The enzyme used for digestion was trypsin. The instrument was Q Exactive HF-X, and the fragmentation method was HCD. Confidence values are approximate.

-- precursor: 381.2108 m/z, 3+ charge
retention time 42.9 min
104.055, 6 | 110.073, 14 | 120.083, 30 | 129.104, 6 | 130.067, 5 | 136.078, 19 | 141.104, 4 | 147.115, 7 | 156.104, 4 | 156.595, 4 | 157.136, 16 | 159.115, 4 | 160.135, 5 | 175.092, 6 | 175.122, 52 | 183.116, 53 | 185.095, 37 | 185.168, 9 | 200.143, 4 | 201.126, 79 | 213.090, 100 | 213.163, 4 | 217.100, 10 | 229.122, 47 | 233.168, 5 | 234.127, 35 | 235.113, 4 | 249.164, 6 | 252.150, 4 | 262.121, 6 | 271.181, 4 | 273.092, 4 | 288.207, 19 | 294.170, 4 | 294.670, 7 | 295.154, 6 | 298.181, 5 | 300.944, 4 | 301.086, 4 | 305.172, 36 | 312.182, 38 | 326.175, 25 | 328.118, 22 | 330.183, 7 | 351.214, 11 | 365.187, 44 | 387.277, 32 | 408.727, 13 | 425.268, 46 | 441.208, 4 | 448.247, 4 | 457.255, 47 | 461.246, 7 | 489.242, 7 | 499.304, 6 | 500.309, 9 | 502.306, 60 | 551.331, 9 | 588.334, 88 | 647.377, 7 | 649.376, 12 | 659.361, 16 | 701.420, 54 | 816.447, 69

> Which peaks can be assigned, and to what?
ion	m/z
y1 +R	175.122
y2 +H	312.182
y2++	156.595
y3 +L	425.268
y4 +Y	588.334
y4++	294.670
y5 +I	701.420
y5++	351.214
y6 +D	816.447
y6++	408.727
y7++ +P	457.255
y7+++	305.172
b2 +LD	229.122
b3 +P	326.175
b4 +D	441.208
y2-H2O	294.170
y2-NH3	295.154
y7-H2O++	448.247
a2	201.126
a3	298.181
int(DP-CO)	185.095
int(DP)	213.090
int(DPD)	328.118
int(PDIY)	489.242
Imm-H	110.073
Imm-Y	136.078

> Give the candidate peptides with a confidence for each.
LDPDIYLHR
Confidence: near certain, 99%